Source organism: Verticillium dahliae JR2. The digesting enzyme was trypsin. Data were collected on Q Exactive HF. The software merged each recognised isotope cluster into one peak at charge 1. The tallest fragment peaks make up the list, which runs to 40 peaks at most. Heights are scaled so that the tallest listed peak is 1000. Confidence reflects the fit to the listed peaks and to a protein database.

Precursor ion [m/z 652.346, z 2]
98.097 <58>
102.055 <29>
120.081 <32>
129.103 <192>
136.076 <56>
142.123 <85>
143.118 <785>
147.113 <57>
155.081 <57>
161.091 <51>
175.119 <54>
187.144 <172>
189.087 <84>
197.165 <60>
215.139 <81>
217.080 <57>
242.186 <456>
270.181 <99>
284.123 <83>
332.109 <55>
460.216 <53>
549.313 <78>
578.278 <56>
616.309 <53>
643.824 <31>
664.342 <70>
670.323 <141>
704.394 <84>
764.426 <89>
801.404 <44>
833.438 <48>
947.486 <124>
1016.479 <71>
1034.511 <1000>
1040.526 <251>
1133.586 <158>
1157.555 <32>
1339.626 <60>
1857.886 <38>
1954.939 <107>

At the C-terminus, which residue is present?
Arginine (R).

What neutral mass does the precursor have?
1302.677 Da, which is the difference m/z − 1.00728 multiplied by 2.

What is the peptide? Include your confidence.
(+57.02)-IVSNESSEILR
Conf.: strong

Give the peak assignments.
imm E at 102.055 | a1 at 143.118 | y1 at 175.119 | internal-ES-CO at 189.087 | internal-ES at 217.080 | a2 at 242.186 | b2 at 270.181 | y6 at 704.394 | y7 at 833.438 | y8 at 947.486 | y9 at 1034.511 | y10 at 1133.586